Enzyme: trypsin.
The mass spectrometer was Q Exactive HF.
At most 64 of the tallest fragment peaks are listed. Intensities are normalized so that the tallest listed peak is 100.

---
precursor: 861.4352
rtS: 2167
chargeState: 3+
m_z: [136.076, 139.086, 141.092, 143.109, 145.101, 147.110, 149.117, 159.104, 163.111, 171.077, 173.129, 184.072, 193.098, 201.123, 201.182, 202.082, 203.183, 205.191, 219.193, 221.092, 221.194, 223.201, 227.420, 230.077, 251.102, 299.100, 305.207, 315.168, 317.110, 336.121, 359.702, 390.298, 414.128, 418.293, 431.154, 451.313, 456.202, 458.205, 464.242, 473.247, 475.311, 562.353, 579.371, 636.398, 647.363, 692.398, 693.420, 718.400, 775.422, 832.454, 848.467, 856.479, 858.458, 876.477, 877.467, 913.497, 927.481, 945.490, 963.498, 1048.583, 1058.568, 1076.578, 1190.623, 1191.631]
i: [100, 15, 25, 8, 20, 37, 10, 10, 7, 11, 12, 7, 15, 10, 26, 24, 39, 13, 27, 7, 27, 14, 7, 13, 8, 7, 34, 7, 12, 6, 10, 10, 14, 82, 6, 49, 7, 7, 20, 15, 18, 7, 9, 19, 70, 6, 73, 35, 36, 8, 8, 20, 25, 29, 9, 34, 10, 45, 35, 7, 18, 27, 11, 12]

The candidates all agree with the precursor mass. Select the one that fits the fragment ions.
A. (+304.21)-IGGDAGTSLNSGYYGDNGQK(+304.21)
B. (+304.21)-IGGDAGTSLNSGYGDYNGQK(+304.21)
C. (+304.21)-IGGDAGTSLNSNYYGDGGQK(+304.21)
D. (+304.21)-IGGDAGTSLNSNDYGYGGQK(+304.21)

Best fit: D

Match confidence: 99%
Peaks accounted for: 136.076 [imm(Y)], 173.129 [int SL-CO], 184.072 [int NS-H2O], 201.123 [int SL], 202.082 [int NS], 221.092 [int YG], 230.077 [int ND], 317.110 [int SND], 390.298 [a1], 418.293 [b1], 451.313 [y1], 475.311 [b2], 562.353 [y2-NH3], 579.371 [y2], 636.398 [y3], 647.363 [b4], 693.420 [y4], 718.400 [b5], 775.422 [b6], 848.467 [a7], 856.479 [y5], 858.458 [b7-H2O], 876.477 [b7], 913.497 [y6], 945.490 [b8-H2O], 963.498 [b8], 1048.583 [a9], 1058.568 [b9-H2O], 1076.578 [b9], 1190.623 [b10], 1191.631 [b10 13C]